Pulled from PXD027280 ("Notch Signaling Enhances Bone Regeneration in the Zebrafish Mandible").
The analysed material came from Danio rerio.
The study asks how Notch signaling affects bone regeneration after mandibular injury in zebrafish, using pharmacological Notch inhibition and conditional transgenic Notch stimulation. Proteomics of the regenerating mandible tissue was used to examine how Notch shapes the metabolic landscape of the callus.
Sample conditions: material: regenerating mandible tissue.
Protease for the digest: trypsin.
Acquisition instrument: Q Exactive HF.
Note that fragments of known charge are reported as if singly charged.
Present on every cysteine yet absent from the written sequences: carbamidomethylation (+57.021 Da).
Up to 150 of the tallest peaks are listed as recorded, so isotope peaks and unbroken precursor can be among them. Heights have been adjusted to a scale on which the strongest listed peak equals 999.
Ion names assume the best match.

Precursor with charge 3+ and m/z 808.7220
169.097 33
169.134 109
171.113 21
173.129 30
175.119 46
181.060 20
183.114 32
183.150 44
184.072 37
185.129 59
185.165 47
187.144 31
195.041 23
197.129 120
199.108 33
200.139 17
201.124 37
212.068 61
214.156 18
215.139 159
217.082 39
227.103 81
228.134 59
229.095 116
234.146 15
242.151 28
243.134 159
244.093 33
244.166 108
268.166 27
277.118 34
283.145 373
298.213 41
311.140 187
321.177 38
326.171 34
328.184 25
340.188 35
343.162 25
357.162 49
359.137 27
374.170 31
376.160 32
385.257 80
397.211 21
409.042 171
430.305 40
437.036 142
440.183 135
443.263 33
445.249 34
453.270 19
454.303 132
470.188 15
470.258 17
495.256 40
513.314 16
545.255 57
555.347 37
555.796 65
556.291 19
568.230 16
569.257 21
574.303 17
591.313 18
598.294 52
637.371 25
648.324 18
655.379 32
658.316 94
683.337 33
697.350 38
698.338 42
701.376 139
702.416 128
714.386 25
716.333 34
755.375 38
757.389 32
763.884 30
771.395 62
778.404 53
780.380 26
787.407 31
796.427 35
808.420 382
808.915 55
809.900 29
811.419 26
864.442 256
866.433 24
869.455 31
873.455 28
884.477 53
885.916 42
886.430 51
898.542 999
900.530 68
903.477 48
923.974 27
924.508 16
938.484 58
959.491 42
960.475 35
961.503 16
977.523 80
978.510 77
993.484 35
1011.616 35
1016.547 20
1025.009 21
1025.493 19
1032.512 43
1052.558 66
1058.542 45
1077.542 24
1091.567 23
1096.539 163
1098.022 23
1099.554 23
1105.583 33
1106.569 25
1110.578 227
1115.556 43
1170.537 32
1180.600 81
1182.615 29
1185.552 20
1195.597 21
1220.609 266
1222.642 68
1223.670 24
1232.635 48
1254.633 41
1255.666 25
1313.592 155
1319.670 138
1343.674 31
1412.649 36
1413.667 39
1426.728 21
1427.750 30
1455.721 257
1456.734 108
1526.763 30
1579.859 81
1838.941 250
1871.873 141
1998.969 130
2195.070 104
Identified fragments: 234.146 is y2; 321.177 is y3; 683.337 is y6; 796.427 is y7; 959.491 is y8; 1096.539 is y9; 1195.597 is y10; 1455.721 is y12; 1526.763 is y13; 763.884 is y13++; 885.916 is y15++; 1871.873 is y16; 311.140 is b2; 440.183 is b3; 778.404 is y7-H2O; 755.375 is y13-NH3++; 283.145 is a2; 1456.734 is y12 isotope
Suggested sequence: YFEITDEAPYVHYLNTFSSK (prob. 99%)
Theoretical neutral mass: 2423.1321 Da | Precursor error: +5.0 ppm | From protein: Coronin (coro1cb, A0A8M9QEN6) | Residues: 1211-1230 | Species: Danio rerio | Precursor neutral mass: 2423.144 Da